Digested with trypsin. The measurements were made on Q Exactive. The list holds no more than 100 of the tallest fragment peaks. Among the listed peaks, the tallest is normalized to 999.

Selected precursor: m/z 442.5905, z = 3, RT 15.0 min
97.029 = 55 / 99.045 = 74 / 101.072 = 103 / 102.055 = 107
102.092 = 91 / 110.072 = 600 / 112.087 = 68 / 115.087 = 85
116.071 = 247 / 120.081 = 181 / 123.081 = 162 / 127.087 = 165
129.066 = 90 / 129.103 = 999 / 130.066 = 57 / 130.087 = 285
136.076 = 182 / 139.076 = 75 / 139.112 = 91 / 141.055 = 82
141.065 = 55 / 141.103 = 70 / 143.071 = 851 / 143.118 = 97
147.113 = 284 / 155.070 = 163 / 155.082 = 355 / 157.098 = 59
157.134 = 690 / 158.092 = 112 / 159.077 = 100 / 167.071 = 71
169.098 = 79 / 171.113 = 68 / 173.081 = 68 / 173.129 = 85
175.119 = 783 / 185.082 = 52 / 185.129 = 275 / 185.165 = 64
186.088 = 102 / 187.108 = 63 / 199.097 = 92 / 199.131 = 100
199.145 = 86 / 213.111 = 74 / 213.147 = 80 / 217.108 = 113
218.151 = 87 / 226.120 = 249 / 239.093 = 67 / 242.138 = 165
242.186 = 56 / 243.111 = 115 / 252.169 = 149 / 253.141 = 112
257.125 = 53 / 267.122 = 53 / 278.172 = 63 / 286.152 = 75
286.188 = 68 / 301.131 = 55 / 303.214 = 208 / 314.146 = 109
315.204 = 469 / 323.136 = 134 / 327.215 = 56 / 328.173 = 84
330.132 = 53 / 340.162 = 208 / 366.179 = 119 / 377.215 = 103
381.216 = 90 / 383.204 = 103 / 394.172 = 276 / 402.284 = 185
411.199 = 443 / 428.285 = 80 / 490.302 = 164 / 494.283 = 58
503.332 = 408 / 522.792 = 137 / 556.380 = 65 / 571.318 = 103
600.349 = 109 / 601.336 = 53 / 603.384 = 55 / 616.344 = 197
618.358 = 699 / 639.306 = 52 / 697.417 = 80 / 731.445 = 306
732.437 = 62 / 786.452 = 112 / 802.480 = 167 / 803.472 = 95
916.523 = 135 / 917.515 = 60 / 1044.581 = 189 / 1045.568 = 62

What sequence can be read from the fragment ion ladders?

Precursor record: m/z 442.5905 | charge 3+ | neutral mass 1324.750 Da.

With water plus a proton (19.018) as the starting point, the y ladder from the C-terminus reads:
y1 175.119: +156.101 = R
y2 303.214: +128.095 = K
y3 402.284: +99.070 = V
y4 503.332: +101.048 = T
y5 618.358: +115.026 = D
y6 731.445: +113.087 = L/I
y7 802.480: +71.035 = A
y8 916.523: +114.043 = N
y 1044.581: +128.058 = maybe Q, or A + G; order not shown
MH+ exceeds the last y ion by 281.18, corresponding to a gap of unknown composition

These steps get as far as (281.18 Da)(128.058 Da)NALDTVKR, leaving the gaps open. Read L as L or I.

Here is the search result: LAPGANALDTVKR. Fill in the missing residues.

Gap 281.18 -> LAP (281.174)
Gap 128.058 -> GA (128.059)
Peptide mass: 1324.746 Da (calculated).

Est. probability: 0.99
What each peak is:
* 112.087 = imm. R-NH3
* 157.134 = a2+
* 158.092 = y1-NH3+
* 175.119 = y1+
* 185.129 = b2+
* 226.120 = int APG
* 243.111 = int GAN
* 252.169 = y4++
* 257.125 = int ANA
* 286.188 = y2-NH3+
* 303.214 = y2+
* 314.146 = int GANA
* 340.162 = int PGAN
* 381.216 = y11+++
* 402.284 = y3+
* 411.199 = int PGANA
* 494.283 = y9++
* 503.332 = y4+
* 522.792 = y10++
* 571.318 = y11++
* 600.349 = y5-H2O+
* 601.336 = y5-NH3+
* 618.358 = y5+
* 731.445 = y6+
* 802.480 = y7+
* 916.523 = y8+
* 1044.581 = y10+